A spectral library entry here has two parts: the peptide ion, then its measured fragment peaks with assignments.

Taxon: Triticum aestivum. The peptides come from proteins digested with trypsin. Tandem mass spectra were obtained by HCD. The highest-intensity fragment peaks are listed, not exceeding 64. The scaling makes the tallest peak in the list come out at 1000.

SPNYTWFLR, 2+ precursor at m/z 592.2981
999.503;551 (y7)
933.482;125
895.434;74
885.461;348 (y6)
809.387;98
722.400;457 (y5)
674.383;144
621.356;287 (y4)
559.354;81
528.288;110
488.232;124
435.275;84 (y3)
372.201;82
368.174;75
288.205;113 (y2)
282.111;124 (b3-NH3)
273.128;370
271.179;106 (y2-NH3)
251.150;107
250.120;101
235.109;232
233.165;112
228.135;72
225.788;93
225.763;76
223.109;193
216.100;95
215.140;77
212.105;206 (int(PN))
211.145;109
209.129;85
207.113;75
201.124;178
199.181;131
197.130;151
187.108;116
186.034;159
185.165;275
185.131;105
185.093;235 (b2)
183.150;213
183.114;109
181.134;107
177.103;149
175.119;549 (y1)
173.129;161
171.114;114
169.134;127
167.083;84 (b2-H2O)
166.054;212
159.092;201 (imm. W)
158.093;114 (y1-NH3)
157.134;111
157.097;391 (a2)
147.113;299
144.081;83
143.118;116
136.076;861 (imm. Y)
130.086;235
129.102;617
124.040;101
120.081;1000 (imm. F)
115.087;114
110.072;848
ID confidence: high, 99%

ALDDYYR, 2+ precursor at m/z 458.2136
844.387;72 (y6)
836.412;32
818.408;31
731.301;792 (y5)
714.278;48 (y5-NH3)
713.292;38 (y5-H2O)
699.355;110
698.352;51
616.274;286 (y4)
602.296;26
601.295;21
501.246;384 (y3)
487.241;18
484.221;33 (y3-NH3)
441.207;25
439.234;24
438.237;43
394.125;66 (int(DDY))
388.213;26
380.174;21
370.196;17
364.236;36
343.209;60
338.183;69 (y2)
321.157;121 (y2-NH3)
299.139;32
291.168;65
275.125;52
272.166;20
261.125;35
258.100;34
255.145;25
251.151;66
242.187;22
235.120;26
234.126;27
233.130;32
231.062;23 (int(DD))
229.119;44 (int(LD))
223.155;19
215.139;18
206.093;27
204.135;52
201.124;56 (int(LD-CO))
199.181;47
186.124;26
185.162;29
185.129;173 (b2)
183.113;18
175.119;291 (y1)
171.113;52
169.133;18
166.062;34
158.093;57 (y1-NH3)
157.134;1000 (a2)
147.113;79
143.118;324
136.076;289 (imm. Y)
130.087;78
129.103;210
120.081;96
115.087;26
112.087;21 (imm. R-NH3)
110.072;296
ID confidence: high, 99%

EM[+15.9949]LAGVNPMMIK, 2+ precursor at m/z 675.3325
1220.708;147
1219.710;104
1107.624;405
1106.623;375
1077.618;68
1073.588;207 (y10)
960.517;500
959.557;225
926.563;73
892.540;134
891.012;69
889.466;441 (y8)
877.018;147
834.475;89
832.450;72 (y7)
803.468;190
770.443;153
745.462;108
733.376;237 (y6)
699.390;233
686.335;110
632.375;123
630.273;73
619.332;517 (y5)
500.218;96 (b5-H2O)
474.182;83 (int(NPMM))
473.225;81 (int(PMMI))
443.195;110 (b4-H2O)
391.238;148 (y3)
390.168;114 (b3)
389.187;92 (int(M[+15.9949]LAG))
373.258;83
372.160;389 (b3-H2O)
360.141;172 (int(PMM))
344.165;172
343.142;66 (int(NPM))
280.166;71
277.086;446 (b2)
260.197;121 (y2)
259.075;880 (b2-H2O)
229.099;87
226.119;64
215.140;91
213.087;200 (b2-CH4SO)
212.103;68
198.088;66
197.165;81
197.129;84
196.061;438
195.077;237
185.092;117
183.150;69
175.120;258
173.092;76
169.134;73
167.082;222
159.093;68
157.134;75
147.113;300 (y1)
136.076;157
130.087;184 (y1-NH3)
129.103;1000 (y1-H2O)
120.081;248
110.072;249
ID confidence: high, 99%